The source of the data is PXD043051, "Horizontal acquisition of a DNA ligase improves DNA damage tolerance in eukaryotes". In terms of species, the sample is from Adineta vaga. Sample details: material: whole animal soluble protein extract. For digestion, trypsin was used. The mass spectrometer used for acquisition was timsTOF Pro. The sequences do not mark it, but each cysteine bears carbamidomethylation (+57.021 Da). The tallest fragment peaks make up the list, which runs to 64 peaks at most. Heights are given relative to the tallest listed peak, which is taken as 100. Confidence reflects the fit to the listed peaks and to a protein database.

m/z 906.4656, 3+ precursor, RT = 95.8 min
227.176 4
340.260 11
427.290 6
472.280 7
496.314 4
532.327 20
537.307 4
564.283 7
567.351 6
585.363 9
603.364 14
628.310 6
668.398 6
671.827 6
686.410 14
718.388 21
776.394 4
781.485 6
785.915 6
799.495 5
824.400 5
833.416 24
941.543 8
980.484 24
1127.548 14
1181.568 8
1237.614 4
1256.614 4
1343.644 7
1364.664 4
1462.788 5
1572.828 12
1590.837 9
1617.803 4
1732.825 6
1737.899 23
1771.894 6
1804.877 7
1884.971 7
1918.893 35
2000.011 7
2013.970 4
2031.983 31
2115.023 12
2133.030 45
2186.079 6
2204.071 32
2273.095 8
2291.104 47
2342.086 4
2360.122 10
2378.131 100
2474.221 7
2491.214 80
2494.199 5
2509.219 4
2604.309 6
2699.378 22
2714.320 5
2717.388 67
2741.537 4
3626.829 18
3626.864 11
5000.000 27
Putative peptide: LLISSATLDADKFSQFFDDAPIFR, 0.99
Molecular formula: C126H189N29O38 | Precursor mass error: +0.1 ppm | Matched intensity: 82% | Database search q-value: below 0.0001 | Neutral mass: 2716.375 Da | Order not shown by the fragments: D9-A10, K12-F13, P21-R24
Ion assignments: 2378.131 y21 | 2491.214 y22 | 2717.388 prec | 2291.104 y20 | 2133.030 y18 | 1918.893 y16 | 2204.071 y19 | 2031.983 y17 | 833.416 y7 | 980.484 y8 | 1737.899 b16 | 718.388 y6 | 532.327 y4 | 1127.548 y9 | 603.364 y5 | 686.410 b7 | 2115.023 b19 | 1572.828 b15-H2O | 340.260 b3 | 2360.122 y21-H2O | 1590.837 b15 | 585.363 b6 | 2273.095 y20-H2O | 2474.221 y22-NH3 | 2000.011 b18 | 1884.971 b17 | 564.283 y9^2 | 567.351 b6-H2O | 781.485 b8-H2O | 2186.079 b20 | 1732.825 y14 | 2604.309 y23 | 668.398 b7-H2O | 671.827 y11^2 | 427.290 b4 | 628.310 y10^2 | 1462.788 b14 | 799.495 b8 | 227.176 b2 | 2013.970 y17-H2O | 1617.803 y13 | 496.314 b5-H2O | 1237.614 y10-H2O